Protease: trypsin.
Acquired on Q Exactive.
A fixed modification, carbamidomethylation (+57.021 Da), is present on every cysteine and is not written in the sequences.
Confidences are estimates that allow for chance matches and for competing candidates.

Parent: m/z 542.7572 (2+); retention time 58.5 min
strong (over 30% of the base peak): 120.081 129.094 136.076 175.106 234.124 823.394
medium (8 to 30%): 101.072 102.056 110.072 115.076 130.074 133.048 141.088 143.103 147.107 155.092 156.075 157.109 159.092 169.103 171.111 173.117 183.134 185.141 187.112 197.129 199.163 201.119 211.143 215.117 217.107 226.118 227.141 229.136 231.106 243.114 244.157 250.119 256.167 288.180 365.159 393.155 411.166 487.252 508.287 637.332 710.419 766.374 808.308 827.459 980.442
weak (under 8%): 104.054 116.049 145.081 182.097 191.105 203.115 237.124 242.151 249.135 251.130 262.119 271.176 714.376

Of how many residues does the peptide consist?
The peptide has 9 residues.

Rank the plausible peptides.
NFGEEGYIR
Match probability: 0.99
Other possibilities: nothing close

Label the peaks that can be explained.
120.081 [imm. F]; 823.394 [y7]; 136.076 [imm. Y]; 234.124 [a2]; 508.287 [y4]; 637.332 [y5]; 102.056 [imm. E]; 157.109 [y1-H2O]; 766.374 [y6]; 262.119 [b2]; 271.176 [y2-NH3]

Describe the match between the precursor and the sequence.
By calculation the m/z is 542.7565, which means an error of +1.2 ppm.